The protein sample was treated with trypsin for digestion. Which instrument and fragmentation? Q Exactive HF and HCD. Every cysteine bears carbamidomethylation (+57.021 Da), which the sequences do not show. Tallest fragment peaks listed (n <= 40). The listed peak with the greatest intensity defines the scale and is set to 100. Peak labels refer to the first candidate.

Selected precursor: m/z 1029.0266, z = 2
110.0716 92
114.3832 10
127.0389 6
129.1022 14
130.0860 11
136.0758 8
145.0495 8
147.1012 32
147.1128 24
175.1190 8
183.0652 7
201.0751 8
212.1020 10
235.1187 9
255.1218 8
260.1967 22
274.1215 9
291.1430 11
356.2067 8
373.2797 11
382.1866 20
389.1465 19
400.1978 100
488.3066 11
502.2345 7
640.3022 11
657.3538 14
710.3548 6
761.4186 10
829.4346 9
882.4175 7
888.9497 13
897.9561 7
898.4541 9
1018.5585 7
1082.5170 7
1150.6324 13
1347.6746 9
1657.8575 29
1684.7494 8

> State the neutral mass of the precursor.
Mass (neutral) 2056.039 Da, computed as (m/z − 1.00728) × 2.

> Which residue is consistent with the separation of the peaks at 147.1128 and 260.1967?
Observed difference: 113.0839. Matching residue: leucine or isoleucine (L/I). Residue mass: 113.0841.

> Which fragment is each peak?
147.1128 is y1, 260.1967 is y2, 373.2797 is y3, 488.3066 is y4, 761.4186 is y6, 1018.5585 is y9, 1347.6746 is y12, 1657.8575 is y15, 829.4346 is y15++, 897.9561 is y16++, 400.1978 is b3, 710.3548 is b6, 1684.7494 is b15, 129.1022 is y1-H2O, 130.0860 is y1-NH3, 888.9497 is y16-H2O++, 382.1866 is b3-H2O, 640.3022 is b12-NH3++, 212.1020 is int. PN, 235.1187 is int. HP, 274.1215 is int. IC, 389.1465 is int. CLD, 502.2345 is int. ICLD, 110.0716 is imm H, 136.0758 is imm Y, 898.4541 is y16++ iso1

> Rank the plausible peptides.
VYHPNVNSQGSICLDILK
Match confidence: 0.99

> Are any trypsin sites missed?
None.